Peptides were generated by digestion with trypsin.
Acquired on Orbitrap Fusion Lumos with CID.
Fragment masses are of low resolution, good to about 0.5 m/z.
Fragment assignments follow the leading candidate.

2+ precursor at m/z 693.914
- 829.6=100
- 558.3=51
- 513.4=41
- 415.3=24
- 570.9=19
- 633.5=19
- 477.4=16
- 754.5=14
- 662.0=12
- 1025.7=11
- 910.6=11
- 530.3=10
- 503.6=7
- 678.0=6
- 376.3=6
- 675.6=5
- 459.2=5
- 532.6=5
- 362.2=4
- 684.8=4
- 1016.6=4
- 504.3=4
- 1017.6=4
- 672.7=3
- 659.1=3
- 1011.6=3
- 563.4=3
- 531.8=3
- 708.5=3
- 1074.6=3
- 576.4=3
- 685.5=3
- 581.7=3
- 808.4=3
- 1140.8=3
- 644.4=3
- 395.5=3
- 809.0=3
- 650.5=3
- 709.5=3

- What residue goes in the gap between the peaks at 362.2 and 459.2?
  The spacing of 97.0 matches proline (P), whose residue mass is 97.1.

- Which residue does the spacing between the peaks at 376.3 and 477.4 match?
  The residue matching the gap of 101.1 is threonine (T), residue mass 101.0.

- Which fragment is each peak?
  829.6	y6
558.3	b5
513.4	y8++
415.3	y6++
570.9	y9++
633.5	y4
477.4	y2
754.5	b7
1025.7	y8
910.6	b9 or y7-H2O
530.3	a5
376.3	y1
459.2	b4
362.2	b3
1011.6	b10
576.4	y3
1140.8	y9

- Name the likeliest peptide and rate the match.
  1. VFDPVPVGVTK[+229.1629] [0.99]

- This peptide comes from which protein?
  ATP-dependent RNA helicase A (DHX9, Q08211), residues 698 to 708.

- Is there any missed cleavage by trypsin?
  Zero.

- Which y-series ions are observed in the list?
  y1, y2, y3, y4, y6, y8 and y9.